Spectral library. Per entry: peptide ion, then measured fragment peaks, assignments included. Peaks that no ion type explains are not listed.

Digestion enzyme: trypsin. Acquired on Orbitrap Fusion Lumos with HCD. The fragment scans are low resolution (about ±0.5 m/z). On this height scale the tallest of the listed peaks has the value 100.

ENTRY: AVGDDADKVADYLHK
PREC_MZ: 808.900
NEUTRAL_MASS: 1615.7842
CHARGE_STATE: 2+
171.0; 27.1 "b2"
266.2; 52.8 "y2-H2O"
284.2; 100.0 "y2"
397.2; 33.6 "y3"
560.4; 62.7 "y4"
561.2; 26.3 "y4 iso1"
638.0; 47.3 "y11²⁺"
644.3; 30.9 "b7"
723.8; 56.8 "y13²⁺"
736.1; 52.6 "b14²⁺"
746.4; 92.6 "y6"
747.4; 28.6 "y6 iso1"
773.5; 57.3 "y14²⁺"
800.2; 62.9 "precursor-H2O²⁺"
845.5; 54.0 "y7"
846.5; 27.8 "y7 iso1"
871.6; 45.2 "b9"
973.6; 50.8 "y8"
974.6; 32.9 "y8 iso1"
1057.5; 41.9 "b11"
1058.5; 34.4 "b11 iso1"
1088.6; 43.7 "y9"
1089.6; 25.5 "y9 iso1"
1159.6; 27.7 "y10"
1220.6; 32.8 "b12"
1274.7; 26.7 "y11"
1333.6; 61.1 "b13"
1334.7; 51.3 "b13 iso1"
1446.8; 47.9 "y13"
1447.8; 42.3 "y13 iso1"
Probability correct: 99%

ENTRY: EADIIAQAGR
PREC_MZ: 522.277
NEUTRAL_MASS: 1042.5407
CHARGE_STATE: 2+
173.1; 16.0 "a2"
175.2; 14.0 "y1"
183.1; 10.1 "b2-H2O"
201.1; 19.9 "b2"
298.1; 20.3 "b3-H2O"
316.2; 23.1 "b3"
401.3; 11.0 "a4"
411.2; 21.5 "b4-H2O"
429.3; 14.6 "b4"
431.3; 19.5 "y4"
502.3; 91.6 "y5"
503.3; 30.6 "y5 iso1"
615.4; 100.0 "y6"
616.4; 31.2 "y6 iso1"
728.5; 22.2 "y7"
843.5; 33.1 "y8"
844.5; 17.5 "y8 iso1"
Probability correct: 99%